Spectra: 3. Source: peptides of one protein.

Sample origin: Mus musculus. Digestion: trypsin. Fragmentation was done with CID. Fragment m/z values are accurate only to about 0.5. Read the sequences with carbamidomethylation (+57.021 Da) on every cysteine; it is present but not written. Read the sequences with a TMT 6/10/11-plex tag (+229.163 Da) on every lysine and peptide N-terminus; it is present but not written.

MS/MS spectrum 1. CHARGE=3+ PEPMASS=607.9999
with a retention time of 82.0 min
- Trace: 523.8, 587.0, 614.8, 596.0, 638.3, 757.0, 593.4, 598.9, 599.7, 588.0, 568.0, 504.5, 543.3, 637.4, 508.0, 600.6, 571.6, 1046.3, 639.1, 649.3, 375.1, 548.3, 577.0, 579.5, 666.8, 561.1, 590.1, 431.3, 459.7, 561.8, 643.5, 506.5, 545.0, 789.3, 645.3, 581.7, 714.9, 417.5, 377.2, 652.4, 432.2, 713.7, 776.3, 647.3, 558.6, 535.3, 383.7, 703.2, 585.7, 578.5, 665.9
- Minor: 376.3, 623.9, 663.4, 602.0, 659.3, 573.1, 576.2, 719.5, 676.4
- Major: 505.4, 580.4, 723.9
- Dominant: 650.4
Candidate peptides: {"TSELEEQLSAEK": "99%"}
Matched peaks:
- b10-H2O++, 650.4
- y2, 505.4
- b8++, 580.4
- b11++, 723.9
- y1, 376.3
- b9++, 623.9
- y4, 663.4
- parent-H2O+++, 602.0
- b10++, 659.3
- y8-H2O++, 573.1
- y3, 576.2
- b7++, 523.8
- b9-H2O++, 614.8
- y3 M+1, 577.0
- y2 M+1, 506.5
- b5, 789.3
- y1 M+1, 377.2

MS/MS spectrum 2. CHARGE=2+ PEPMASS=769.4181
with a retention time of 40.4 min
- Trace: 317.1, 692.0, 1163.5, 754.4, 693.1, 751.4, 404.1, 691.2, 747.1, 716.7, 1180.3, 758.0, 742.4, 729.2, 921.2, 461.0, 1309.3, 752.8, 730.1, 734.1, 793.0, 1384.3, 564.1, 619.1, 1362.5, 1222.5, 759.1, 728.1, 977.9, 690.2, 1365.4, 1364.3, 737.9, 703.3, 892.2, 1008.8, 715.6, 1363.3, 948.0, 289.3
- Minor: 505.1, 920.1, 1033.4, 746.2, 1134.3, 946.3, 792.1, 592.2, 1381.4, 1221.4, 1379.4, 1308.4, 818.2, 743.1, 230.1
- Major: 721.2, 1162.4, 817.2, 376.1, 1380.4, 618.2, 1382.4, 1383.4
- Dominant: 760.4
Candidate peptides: {"SSGMEAQLEK": "99%"}
Matched peaks:
- parent-H2O++, 760.4
- b5, 721.2
- b9, 1162.4
- y5, 817.2
- y1 or a2, 376.1
- y3, 618.2
- y2, 505.1
- b7, 920.1
- b8, 1033.4
- y4, 746.2
- y8, 1134.3
- y6, 946.3
- b6, 792.1
- b4, 592.2
- y9, 1221.4
- y5 M+1, 818.2
- b1, 317.1
- b9 M+1, 1163.5
- b2, 404.1
- y4 M+1, 747.1
- y4-NH3, 729.2
- b7 M+1, 921.2
- b3, 461.0
- b6 M+1, 793.0
- a4, 564.1
- y3 M+1, 619.1
- y9 M+1, 1222.5
- y4-H2O, 728.1
- b5-H2O, 703.3

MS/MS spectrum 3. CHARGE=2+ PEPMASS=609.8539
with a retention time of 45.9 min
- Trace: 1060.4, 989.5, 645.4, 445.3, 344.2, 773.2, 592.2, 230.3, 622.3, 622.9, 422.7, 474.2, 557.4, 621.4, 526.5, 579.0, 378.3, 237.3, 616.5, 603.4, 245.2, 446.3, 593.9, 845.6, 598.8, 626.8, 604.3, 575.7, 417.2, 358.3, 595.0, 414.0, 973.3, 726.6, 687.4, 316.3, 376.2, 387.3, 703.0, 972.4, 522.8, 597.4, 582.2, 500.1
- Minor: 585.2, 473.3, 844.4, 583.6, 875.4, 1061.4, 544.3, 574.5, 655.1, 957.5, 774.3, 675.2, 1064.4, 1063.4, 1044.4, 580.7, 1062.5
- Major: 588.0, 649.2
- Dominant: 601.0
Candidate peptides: {"NTVTQALSR": "99%"}
Matched peaks:
- parent-H2O++, 601.0
- b6, 844.4
- y8, 875.4
- b3, 544.3
- y5, 574.5
- b7, 957.5
- y7, 774.3
- y6, 675.2
- b8, 1044.4
- b4, 645.4
- b2, 445.3
- b1, 344.2
- b5, 773.2
- y5 M+1, 575.7
- a2, 417.2

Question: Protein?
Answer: Cortactin-binding protein 2 (Cttnbp2, B9EJA2).